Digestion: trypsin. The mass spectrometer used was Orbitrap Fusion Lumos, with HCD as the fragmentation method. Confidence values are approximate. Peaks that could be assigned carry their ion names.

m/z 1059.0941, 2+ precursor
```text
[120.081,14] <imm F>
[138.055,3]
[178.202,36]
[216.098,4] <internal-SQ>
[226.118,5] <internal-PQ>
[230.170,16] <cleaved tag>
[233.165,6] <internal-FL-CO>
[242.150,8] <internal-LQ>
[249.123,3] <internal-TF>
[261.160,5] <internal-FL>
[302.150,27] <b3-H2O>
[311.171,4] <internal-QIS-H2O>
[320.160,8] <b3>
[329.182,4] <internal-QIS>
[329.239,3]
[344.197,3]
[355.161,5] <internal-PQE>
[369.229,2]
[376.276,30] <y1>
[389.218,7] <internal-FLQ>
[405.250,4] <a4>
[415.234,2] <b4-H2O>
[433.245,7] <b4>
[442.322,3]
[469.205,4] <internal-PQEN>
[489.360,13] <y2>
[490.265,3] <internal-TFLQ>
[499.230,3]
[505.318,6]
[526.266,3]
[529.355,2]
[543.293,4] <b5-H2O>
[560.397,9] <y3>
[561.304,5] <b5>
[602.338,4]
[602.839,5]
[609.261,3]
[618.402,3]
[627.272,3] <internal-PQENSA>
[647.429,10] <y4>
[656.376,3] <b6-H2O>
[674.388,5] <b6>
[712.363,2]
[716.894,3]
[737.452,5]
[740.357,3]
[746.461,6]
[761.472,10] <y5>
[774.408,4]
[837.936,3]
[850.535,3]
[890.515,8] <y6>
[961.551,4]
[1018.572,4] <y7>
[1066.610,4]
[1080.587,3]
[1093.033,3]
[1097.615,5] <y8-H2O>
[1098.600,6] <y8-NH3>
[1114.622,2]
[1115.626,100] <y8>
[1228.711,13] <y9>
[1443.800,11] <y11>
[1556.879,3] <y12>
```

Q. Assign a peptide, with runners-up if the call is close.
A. ATFLQISQIPQENSAIK[+229.1629]
Match confidence: 0.99
Also possible: none